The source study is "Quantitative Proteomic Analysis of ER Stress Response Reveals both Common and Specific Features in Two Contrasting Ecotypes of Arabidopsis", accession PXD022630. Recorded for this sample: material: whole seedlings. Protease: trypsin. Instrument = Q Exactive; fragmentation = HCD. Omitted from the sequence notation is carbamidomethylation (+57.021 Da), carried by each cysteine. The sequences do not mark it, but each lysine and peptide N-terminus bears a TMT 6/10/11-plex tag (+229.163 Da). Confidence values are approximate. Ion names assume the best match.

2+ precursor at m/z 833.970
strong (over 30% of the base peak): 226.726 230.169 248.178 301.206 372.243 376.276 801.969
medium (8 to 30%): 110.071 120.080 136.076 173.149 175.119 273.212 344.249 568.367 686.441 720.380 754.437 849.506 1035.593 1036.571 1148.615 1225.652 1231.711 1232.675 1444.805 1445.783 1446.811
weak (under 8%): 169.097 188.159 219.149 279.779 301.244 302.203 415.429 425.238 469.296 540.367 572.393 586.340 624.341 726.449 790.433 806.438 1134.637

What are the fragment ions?
376.276: y1
301.206: b1
372.243: b2
469.296: b3
568.367: b4
754.437: b5
572.393: y3-CH4SO
686.441: y4-CH4SO
849.506: y5-CH4SO
1035.593: y6-CH4SO
1134.637: y7-CH4SO
1231.711: y8-CH4SO
273.212: a1
344.249: a2
540.367: a4
726.449: a5
801.969: p-CH4SO²⁺
136.076: Imm-Y
230.169: tag ion
302.203: b1 M+1

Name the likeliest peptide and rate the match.
AAPVWYNM[Oxidation]LK
Confidence: high
Not ruled out: nothing close

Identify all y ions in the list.
y1.

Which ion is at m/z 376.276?
The annotation at m/z 376.276 is y1, which stands for the last residue (K), charge 1+.